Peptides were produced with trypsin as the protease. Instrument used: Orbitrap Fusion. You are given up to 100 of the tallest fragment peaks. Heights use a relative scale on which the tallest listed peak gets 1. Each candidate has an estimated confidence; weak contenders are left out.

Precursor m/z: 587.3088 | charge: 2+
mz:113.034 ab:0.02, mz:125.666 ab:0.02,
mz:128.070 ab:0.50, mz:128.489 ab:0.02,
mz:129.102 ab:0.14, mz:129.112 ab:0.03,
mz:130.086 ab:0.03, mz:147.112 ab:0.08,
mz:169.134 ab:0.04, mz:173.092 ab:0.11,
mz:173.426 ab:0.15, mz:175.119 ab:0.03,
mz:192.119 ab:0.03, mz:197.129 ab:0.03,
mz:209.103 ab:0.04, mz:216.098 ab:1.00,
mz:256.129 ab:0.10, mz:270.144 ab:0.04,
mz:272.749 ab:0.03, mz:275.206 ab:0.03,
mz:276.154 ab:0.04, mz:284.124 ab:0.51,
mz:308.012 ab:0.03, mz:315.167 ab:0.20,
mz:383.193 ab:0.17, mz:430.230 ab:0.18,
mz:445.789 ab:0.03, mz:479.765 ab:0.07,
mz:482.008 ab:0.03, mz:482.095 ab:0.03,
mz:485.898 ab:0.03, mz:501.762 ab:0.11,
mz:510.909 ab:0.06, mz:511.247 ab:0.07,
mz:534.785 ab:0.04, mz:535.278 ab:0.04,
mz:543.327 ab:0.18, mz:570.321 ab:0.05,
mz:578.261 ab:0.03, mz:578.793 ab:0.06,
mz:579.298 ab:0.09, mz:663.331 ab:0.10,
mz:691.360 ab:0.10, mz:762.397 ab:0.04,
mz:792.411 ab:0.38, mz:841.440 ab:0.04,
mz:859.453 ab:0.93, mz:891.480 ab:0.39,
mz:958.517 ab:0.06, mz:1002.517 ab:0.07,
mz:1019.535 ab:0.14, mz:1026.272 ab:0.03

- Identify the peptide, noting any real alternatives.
  1. TNVPVGSDKEK (near certain)

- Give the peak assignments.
  y1-H2O 129.10, y1-NH3 130.09, y1 147.11, int. VP-CO 169.13, int. VP 197.13, b2 216.10, y2 276.15, b3 315.17, y8++ 430.23, y9++ 479.77, p-NH3++ 578.79, y6 663.33, y7 762.40, y8-H2O 841.44, y8 859.45, y9 958.52

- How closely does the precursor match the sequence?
  Expected m/z 587.3091; deviation -0.6 ppm.

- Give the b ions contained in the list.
  b2 and b3.